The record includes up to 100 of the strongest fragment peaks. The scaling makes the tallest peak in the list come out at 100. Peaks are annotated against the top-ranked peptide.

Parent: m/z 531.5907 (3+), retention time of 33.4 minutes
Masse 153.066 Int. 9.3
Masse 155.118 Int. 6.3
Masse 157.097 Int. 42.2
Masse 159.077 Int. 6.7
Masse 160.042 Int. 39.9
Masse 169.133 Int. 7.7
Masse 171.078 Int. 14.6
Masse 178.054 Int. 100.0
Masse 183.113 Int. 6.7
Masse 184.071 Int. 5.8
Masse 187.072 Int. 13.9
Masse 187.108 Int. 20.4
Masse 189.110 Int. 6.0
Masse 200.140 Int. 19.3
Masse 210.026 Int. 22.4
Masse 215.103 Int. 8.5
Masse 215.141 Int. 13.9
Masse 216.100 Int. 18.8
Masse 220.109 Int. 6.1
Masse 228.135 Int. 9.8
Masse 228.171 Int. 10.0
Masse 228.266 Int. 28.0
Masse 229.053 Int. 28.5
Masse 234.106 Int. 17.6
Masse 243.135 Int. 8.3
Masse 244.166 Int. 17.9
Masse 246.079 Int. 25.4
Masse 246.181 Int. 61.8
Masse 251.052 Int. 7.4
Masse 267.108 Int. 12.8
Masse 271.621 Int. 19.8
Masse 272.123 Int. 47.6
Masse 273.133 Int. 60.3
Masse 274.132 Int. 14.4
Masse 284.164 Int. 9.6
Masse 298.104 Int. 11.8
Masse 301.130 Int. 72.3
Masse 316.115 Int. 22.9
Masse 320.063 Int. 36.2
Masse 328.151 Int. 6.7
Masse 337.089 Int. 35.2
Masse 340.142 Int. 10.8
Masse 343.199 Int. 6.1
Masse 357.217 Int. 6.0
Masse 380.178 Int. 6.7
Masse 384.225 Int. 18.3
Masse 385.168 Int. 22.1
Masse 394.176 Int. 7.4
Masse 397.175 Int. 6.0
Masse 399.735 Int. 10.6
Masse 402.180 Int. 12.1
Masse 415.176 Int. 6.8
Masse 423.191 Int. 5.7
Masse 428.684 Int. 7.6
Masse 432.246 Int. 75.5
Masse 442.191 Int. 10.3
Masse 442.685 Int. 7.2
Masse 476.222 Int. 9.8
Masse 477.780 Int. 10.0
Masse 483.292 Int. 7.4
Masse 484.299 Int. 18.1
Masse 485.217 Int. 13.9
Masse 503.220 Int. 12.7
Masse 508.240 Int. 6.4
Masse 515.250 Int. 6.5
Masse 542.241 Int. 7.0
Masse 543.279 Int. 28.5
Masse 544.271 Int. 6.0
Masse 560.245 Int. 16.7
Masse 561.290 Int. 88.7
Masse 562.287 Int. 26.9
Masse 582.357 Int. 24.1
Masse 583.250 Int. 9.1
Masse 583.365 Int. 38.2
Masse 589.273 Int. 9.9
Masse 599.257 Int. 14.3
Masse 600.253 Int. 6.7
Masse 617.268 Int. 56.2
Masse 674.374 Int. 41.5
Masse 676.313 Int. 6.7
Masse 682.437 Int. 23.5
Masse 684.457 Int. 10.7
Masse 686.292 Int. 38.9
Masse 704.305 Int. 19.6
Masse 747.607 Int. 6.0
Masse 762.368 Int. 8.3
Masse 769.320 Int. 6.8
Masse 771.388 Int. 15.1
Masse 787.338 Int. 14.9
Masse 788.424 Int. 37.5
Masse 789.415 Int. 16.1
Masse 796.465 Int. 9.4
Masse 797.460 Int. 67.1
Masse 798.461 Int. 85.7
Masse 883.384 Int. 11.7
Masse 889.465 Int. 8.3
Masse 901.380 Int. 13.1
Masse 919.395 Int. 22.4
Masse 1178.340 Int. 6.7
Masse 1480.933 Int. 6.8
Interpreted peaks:
561.290: y5
432.246: y4
301.130: b2
246.181: y2
273.133: a2
617.268: b6
674.374: y6
686.292: b7-H2O
788.424: y7
543.279: y5-H2O
316.115: EGE internal
919.395: b9
271.621: b5-H2O++
704.305: b7
216.100: TGG internal
560.245: b5
771.388: y7-NH3
787.338: b8-H2O
599.257: b6-H2O
485.217: b4-H2O
901.380: b9-H2O
503.220: b4
402.180: b3
298.104: EGE-H2O internal
228.171: y2-H2O
589.273: a6
889.465: y8
394.176: b8-H2O++
542.241: b5-H2O
357.217: y3-H2O
544.271: y5-NH3
423.191: YTTG internal
Candidates, best first:
1) HYTTGGSTNIEGEVK (prob. 99%)
Modified residues: none | Elemental formula: C67H105N19O26 | Observed mass: 1591.750 Da | Order taken from the database: H1-Y2, G12-E13, V14-K15

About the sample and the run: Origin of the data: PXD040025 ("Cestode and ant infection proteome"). Taxon: Temnothorax nylanderi. Enzymatic digestion was performed using trypsin. Spectra were recorded on Q Exactive HF using HCD fragmentation.